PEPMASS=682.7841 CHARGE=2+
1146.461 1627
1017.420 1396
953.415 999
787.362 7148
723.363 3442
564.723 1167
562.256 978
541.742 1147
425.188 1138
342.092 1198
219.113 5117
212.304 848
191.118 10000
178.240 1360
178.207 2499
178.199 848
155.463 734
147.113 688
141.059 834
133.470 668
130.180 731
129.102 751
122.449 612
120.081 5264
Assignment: AFEDDPQHMM[+15.9949]K
P(correct): 0.55
Could also be: AFEDDPQHM[+15.9949]MK (0.45)
Protein match: Dipeptidyl peptidase 3 (LOC113495042, A0A7E5VMK3)
Location: 179-189
Observed mass: 1363.554 Da
Ions assigned under the best match: 120.081 (Imm-F), 129.102 (y1-18), 147.113 (y1), 191.118 (a2), 219.113 (b2), 425.188 (y3), 562.256 (y4), 564.723 (y9-18(2+)), 723.363 (y6-64), 787.362 (y6), 953.415 (y8-64), 1017.420 (y8), 1146.461 (y9)

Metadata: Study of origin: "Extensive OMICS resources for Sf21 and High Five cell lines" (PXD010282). The study's record names Spodoptera frugiperda and Trichoplusia ni. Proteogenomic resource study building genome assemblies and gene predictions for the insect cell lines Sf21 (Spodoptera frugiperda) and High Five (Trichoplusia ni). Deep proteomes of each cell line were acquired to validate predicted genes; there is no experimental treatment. Experimental condition: strain: High Five; material: cells; extract: tryptic peptides, high pH reversed-phase prefractionated; method: MaxQuant Andromeda peak list, HCD FTMS. The proteins had been digested by trypsin. Fragments with a clear isotope pattern were recalculated as singly charged ions.